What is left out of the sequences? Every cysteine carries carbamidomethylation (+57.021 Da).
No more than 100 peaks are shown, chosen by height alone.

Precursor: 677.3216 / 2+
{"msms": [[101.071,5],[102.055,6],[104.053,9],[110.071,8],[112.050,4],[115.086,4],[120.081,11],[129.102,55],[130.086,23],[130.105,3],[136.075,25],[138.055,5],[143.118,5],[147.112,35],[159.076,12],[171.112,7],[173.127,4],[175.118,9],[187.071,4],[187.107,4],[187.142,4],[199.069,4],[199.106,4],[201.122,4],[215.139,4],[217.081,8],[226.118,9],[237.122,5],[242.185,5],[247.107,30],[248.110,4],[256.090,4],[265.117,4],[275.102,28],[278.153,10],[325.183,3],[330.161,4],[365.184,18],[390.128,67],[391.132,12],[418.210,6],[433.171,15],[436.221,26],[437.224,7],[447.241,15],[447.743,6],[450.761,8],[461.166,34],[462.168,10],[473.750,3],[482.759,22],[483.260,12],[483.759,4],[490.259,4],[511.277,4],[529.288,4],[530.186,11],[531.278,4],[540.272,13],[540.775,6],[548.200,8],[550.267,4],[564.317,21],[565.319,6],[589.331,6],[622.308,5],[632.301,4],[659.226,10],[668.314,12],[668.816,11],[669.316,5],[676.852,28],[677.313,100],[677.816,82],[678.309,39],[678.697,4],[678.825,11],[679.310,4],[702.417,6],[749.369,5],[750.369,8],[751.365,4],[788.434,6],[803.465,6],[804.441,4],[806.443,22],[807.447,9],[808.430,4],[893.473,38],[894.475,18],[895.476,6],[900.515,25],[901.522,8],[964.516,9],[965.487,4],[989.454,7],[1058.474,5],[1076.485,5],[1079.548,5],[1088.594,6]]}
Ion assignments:
101.07 immonium Q
102.06 immonium E
104.05 immonium M
129.10 y1-H2O
130.09 y1-NH3
130.11 y1-H2O 13C
136.08 immonium Y
147.11 y1
159.08 AS internal
187.07 DA internal
199.07 SE-H2O internal
217.08 SE internal
242.19 LK internal
247.11 a2
248.11 a2 13C
275.10 b2
278.15 y2
365.18 y3
390.13 b3
391.13 b3 13C
418.21 y4-H2O
433.17 a4
436.22 y4
437.22 y4 13C
447.24 y8++
447.74 y8++ 13C
461.17 b4
462.17 b4 13C
473.75 y9-H2O++
482.76 y9++
483.26 y9++ 13C
483.76 y9++ 13C2
530.19 b5-H2O
540.27 y10++
540.78 y10++ 13C
548.20 b5
564.32 y5
565.32 y5 13C
659.23 b6-H2O
668.31 precursor-H2O++
668.82 precursor-H2O++ 13C
669.32 precursor-H2O++ 13C2
788.43 y7-H2O
806.44 y7
807.45 y7 13C
893.47 y8
894.48 y8 13C
895.48 y8 13C2
964.52 y9
989.45 b9
1058.47 b10-H2O
1076.49 b10
Rank 1: (pyro)-QYDASELKASMK
Confidence in the match: almost certain, 99%
Calculated monoisotopic mass: 1352.6282 Da | Precursor error: +0.3 ppm | Intensity explained: 60% | Bonds covered: 9 of 11 | Observed mass: 1352.629 Da | Order taken from the database: Q1-Y2, E6-L7

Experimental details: Material from Homo sapiens was analysed. The fragmentation method was HCD.